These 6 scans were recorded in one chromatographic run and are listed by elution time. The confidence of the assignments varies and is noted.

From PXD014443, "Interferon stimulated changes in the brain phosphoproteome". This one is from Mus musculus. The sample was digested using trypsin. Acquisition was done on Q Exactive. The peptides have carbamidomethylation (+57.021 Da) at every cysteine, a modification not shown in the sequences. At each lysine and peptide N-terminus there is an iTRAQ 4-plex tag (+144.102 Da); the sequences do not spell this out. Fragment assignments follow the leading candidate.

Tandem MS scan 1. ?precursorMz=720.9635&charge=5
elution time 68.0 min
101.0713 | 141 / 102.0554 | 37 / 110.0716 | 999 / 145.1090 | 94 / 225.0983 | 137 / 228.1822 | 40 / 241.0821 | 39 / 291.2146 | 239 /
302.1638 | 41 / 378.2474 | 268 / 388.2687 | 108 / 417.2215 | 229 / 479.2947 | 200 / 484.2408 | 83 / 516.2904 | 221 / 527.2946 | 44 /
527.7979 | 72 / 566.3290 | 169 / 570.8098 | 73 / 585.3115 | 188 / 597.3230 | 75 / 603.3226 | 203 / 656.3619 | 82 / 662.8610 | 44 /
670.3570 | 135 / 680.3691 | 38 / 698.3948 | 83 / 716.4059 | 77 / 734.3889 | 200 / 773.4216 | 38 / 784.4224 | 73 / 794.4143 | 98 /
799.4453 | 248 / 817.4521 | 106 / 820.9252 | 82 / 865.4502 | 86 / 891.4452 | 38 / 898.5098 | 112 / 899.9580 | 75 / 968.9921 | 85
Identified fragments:
ion	m/z
y1	291.21
y2	378.25
y3	479.29
y4	566.33
y5	680.37
y6	794.41
y7	865.45
b3	417.22
b4	516.29
b5	603.32
b6	716.41
b7	817.45
b9²⁺	527.29
b10²⁺	570.81
b12²⁺	670.36
b13²⁺	734.39
y14-H3PO4²⁺	820.93
y16-H3PO4²⁺	899.96
b5-H2O	585.31
b6-H2O	698.39
b7-H2O	799.45
b8-H2O	898.51
b11-H2O²⁺	597.32
internal HS	225.10
immonium Q	101.07
immonium E	102.06
immonium H	110.07
whole tag	145.11
b9²⁺ 13C	527.80
Shortlist:
  SGQVSLTVHSAQQVHSAPERS[Phospho]PVQANNSTSK as its M+1 isotope (95%)
  SGQVSLTVHSAQQVHS[Phospho]APERSPVQANNSTSK as its M+1 isotope (5%)
Positional isomers that this scan does not fully resolve.

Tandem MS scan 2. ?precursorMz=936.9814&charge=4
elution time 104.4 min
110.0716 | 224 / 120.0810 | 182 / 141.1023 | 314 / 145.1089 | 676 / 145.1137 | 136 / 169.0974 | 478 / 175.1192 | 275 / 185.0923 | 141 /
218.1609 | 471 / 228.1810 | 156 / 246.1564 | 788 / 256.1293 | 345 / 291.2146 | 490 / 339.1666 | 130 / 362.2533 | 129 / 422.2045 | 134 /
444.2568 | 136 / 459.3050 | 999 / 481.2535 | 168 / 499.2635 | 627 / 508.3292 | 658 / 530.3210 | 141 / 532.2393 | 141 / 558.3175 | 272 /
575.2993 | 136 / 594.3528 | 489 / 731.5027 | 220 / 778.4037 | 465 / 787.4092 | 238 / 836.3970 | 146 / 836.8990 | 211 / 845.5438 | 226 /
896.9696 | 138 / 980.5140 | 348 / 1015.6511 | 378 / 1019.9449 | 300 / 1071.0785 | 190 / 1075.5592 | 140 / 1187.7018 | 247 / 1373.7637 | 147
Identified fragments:
ion	m/z
y1	291.21
y2	362.25
y3	459.31
y4	731.50
y5	845.54
y7	1015.65
y7²⁺	508.33
y9	1187.70
y9²⁺	594.35
y11	1373.76
y17²⁺	980.51
b1	246.16
b13²⁺	836.40
b4-H3PO4	499.26
b13-H3PO4²⁺	787.41
a1	218.16
internal PA-CO	141.10
internal PA	169.10
internal PS	185.09
internal SPA	256.13
internal PASFE	532.24
immonium F	120.08
whole tag	145.11
b13²⁺ 13C	836.90
Shortlist:
  TPSS[Phospho]PSKSPASFEIPASTTEADGDGLNKPAK as its M+1 isotope (60%)
  TPS[Phospho]SPSKSPASFEIPASTTEADGDGLNKPAK as its M+1 isotope (15%)
  TPSSPSKS[Phospho]PASFEIPASTTEADGDGLNKPAK as its M+1 isotope (10%)
Positional isomers that this scan does not fully resolve.
From protein: Transforming acidic coiled-coil-containing protein 2 (Tacc2, Q9JJG0)

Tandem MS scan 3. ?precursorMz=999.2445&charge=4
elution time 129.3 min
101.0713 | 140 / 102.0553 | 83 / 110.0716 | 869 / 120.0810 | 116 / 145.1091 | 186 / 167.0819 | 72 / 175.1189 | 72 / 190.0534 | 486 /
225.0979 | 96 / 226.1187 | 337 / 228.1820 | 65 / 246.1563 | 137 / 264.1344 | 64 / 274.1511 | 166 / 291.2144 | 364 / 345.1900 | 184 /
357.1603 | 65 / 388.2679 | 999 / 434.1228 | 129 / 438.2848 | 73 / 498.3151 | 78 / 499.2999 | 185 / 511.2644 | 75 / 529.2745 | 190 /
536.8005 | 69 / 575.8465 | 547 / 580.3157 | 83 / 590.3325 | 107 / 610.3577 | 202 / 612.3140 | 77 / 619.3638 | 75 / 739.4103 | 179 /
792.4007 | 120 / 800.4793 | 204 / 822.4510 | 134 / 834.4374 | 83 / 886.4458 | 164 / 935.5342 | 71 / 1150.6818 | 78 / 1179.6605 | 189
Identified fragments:
ion	m/z
y1	291.21
y2	388.27
y9	1179.66
y9²⁺	590.33
b1	274.15
b2	345.19
b4	529.27
b6	739.41
b7	886.45
b10²⁺	612.31
y3-H2O	498.32
y3-NH3	499.30
b4-H2O	511.26
b7-CH4SO	822.45
b8-CH4SO	935.53
a1	246.16
internal HS	225.10
internal PQ	226.12
internal PQM	357.16
immonium Q	101.07
immonium E	102.06
immonium H	110.07
immonium F	120.08
whole tag	145.11
Shortlist:
  EAPSPLM[Oxidation]IHSPQMPQFQSLTHQS[Phospho]PPQQNVQPK as its M+2 isotope (55%)
  EAPSPLM[Oxidation]IHS[Phospho]PQMPQFQSLTHQSPPQQNVQPK as its M+2 isotope (15%)
  EAPSPLM[Oxidation]IHSPQMPQFQS[Phospho]LTHQSPPQQNVQPK as its M+2 isotope (10%)
  EAPSPLM[Oxidation]IHSPQMPQFQSLT[Phospho]HQSPPQQNVQPK as its M+2 isotope (5%)
Positional isomers that this scan does not fully resolve.
From protein: Bromodomain-containing protein 4 (Brd4, Q9ESU6)

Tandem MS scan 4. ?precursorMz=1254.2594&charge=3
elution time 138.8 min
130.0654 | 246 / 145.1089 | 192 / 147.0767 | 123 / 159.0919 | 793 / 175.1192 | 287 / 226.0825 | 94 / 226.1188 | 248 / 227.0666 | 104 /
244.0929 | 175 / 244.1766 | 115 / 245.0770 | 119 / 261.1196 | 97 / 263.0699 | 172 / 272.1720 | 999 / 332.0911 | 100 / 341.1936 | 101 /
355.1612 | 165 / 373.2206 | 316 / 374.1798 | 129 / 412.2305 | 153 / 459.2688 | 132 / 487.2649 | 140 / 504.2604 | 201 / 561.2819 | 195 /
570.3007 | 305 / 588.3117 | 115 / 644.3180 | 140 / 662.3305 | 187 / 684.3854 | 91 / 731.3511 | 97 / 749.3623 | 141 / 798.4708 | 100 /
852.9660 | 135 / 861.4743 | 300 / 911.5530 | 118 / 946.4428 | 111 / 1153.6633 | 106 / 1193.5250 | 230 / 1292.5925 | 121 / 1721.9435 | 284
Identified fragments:
ion	m/z
y1	175.12
y2	272.17
b1	244.18
b2	373.22
b3	504.26
b4	561.28
b5	662.33
b6	749.36
b10	1193.53
b11	1292.59
y3-H3PO4	341.19
y4-H3PO4	412.23
y6-H3PO4	798.47
y7-H3PO4	911.55
y9-H3PO4	1153.66
y14-H3PO4	1721.94
y14-H3PO4²⁺	861.47
b5-H2O	644.32
b6-H2O	731.35
b8-H2O	946.44
internal PQ	226.12
internal DM[Oxidation]	263.07
internal PQE	355.16
immonium W	159.09
whole tag	145.11
Shortlist:
  VEMGTSSQNDVDM[Oxidation]SWIPQETLNQINKAS[Phospho]PR as its M+1 isotope (98%)
From protein: Translocon-associated protein subunit alpha (Ssr1, Q9CY50)

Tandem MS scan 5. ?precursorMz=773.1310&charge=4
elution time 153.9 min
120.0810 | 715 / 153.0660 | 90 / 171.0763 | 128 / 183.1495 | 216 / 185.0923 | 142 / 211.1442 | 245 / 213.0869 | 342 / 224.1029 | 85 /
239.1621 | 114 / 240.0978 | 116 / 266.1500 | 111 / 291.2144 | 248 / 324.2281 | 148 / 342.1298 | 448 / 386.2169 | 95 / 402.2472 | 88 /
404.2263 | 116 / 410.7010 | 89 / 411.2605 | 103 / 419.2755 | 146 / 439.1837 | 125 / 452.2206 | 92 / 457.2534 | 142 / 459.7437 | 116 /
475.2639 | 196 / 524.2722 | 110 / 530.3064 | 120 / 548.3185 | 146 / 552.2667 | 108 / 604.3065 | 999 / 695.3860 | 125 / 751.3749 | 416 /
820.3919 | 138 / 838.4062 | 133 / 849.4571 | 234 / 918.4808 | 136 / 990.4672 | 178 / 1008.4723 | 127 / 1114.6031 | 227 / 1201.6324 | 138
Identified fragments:
ion	m/z
y1	291.21
y2	419.28
y3	548.32
y4	695.39
y6	849.46
b3	404.23
b4	475.26
b5	604.31
b6	751.37
b7	838.41
y2-NH3	402.25
y3-H2O	530.31
y3-NH3²⁺	266.15
y7-H3PO4	918.48
y7-H3PO4²⁺	459.74
y9-H3PO4	1114.60
y10-H3PO4	1201.63
b3-H2O	386.22
b4-H2O	457.25
b7-H2O	820.39
b9-H2O	1008.47
internal PL-CO	183.15
internal SP	185.09
internal PL	211.14
internal PD	213.09
internal PLL	324.23
internal PDE	342.13
internal PLLS	411.26
internal PDEP	439.18
internal PDEPL	552.27
immonium F	120.08
Shortlist:
  TASAEFSTSVPDEPLLSPVS[Phospho]PGFEQK as its M+1 isotope (99%)
From protein: Serine/threonine-protein kinase D1 (Prkd1, Q62101)

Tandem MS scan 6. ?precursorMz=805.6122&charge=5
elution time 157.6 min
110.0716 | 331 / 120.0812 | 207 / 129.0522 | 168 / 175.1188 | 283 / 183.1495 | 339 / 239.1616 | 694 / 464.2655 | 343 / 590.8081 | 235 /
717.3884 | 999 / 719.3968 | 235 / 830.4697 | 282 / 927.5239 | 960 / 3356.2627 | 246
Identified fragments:
ion	m/z
y1	175.12
y6	717.39
y7	830.47
y8	927.52
y8²⁺	464.27
b6	719.40
b11-H3PO4²⁺	590.81
immonium H	110.07
Shortlist:
  SSSSLLAS[Phospho]PSHIAAKEPT[Phospho]PSIASDISLPIATQELR as its M+1 isotope (20%)
  SSSSLLAS[Phospho]PSHIAAKEPTPSIAS[Phospho]DISLPIATQELR as its M+1 isotope (10%)
  SSSSLLAS[Phospho]PSHIAAKEPTPSIASDIS[Phospho]LPIATQELR as its M+1 isotope (10%)
  SSSSLLAS[Phospho]PSHIAAKEPTPS[Phospho]IASDISLPIATQELR as its M+1 isotope (10%)
Positional isomers that this scan does not fully resolve.